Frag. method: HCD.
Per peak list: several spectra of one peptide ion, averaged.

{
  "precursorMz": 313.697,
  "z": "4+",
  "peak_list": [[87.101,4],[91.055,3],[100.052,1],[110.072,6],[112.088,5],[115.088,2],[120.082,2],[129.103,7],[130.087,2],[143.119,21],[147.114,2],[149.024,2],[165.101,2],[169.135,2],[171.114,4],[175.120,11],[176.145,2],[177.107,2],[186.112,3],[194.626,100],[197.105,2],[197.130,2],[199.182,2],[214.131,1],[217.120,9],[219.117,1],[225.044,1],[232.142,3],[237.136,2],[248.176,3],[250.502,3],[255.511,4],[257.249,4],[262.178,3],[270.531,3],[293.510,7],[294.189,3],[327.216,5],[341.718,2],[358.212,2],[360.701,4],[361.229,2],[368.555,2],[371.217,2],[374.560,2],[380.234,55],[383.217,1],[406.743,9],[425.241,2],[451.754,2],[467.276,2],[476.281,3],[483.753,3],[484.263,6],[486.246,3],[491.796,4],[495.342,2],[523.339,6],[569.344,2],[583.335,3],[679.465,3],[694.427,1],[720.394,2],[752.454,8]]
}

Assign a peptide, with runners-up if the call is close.
  IGIRPVIDGRR: 95%

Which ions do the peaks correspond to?
112.088 = immonium R-NH3, 130.087 = y3(3+), 143.119 = a2, 169.135 = internal-PV-CO, 171.114 = b2, 175.120 = y1, 186.112 = y3-NH3(2+), 194.626 = y3(2+), 197.130 = internal-PV, 214.131 = internal-GR, 327.216 = internal-GIR, 361.229 = y9(3+), 371.217 = y3-NH3, 380.234 = y10(3+), 406.743 = y7(2+), 425.241 = internal-PVID, 476.281 = y8-NH3(2+), 486.246 = y4-NH3

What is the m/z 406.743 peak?
m/z 406.743 is labelled y7(2+), which refers to the last 7 residues (PVIDGRR), charge 2+.

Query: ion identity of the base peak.
Ion: y3(2+). m/z: 194.626. Corresponds to the last 3 residues (GRR), charge 2+.